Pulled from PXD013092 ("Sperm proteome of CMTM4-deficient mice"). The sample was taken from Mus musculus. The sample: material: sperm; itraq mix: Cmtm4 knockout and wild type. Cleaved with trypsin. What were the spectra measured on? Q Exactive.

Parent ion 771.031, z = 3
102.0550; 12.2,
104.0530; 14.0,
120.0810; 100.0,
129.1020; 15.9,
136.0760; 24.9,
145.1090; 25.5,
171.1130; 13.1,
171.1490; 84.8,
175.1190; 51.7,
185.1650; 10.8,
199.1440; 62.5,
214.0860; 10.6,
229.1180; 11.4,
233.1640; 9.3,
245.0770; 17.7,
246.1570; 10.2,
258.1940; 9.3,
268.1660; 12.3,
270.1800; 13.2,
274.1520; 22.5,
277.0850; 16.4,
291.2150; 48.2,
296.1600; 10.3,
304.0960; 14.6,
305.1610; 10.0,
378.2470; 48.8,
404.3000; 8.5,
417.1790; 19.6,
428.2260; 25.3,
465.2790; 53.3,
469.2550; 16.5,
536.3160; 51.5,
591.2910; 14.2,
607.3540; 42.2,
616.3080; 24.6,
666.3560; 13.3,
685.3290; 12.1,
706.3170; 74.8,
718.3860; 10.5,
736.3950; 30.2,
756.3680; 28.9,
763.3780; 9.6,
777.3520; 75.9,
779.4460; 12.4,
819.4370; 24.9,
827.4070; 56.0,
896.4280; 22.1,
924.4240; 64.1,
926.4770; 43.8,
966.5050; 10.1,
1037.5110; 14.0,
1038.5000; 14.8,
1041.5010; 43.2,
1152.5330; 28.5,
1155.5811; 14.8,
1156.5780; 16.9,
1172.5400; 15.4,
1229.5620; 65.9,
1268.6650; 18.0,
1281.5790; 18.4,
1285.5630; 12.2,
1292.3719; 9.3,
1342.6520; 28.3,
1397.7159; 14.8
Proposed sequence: (+144.10)-GPEYDAFLDEFM(+15.99)EAASSK(+144.10) [0.99]
PTMs: an iTRAQ 4-plex tag on the N-terminus, oxidation on M12 and an iTRAQ 4-plex tag on K18
Calculated monoisotopic mass: 2310.0606 Da
Explained intensity: 51%
Cleavages seen: 14 of 17
Organism: Mus musculus
Neutral mass: 2310.071 Da
Residues the ladder does not order: G1-E3, F11-M12
Marked peaks: 102.0550: immonium E; 104.0530: immonium M; 120.0810: immonium F; 136.0760: immonium Y; 145.1090: whole tag; 229.1180: int LD; 245.0770: int DE; 277.0850: int M(+15.99)E; 291.2150: y1; 378.2470: y2; 428.2260: b3; 465.2790: y3; 536.3160: y4; 591.2910: b4; 607.3540: y5; 685.3290: y11-H2O^2; 706.3170: b5; 718.3860: y6-H2O; 736.3950: y6; 777.3520: b6; 819.4370: y7-CH4SO; 896.4280: a7; 924.4240: b7; 966.5050: y8-CH4SO; 1037.5110: b8; 1152.5330: b9; 1281.5790: b10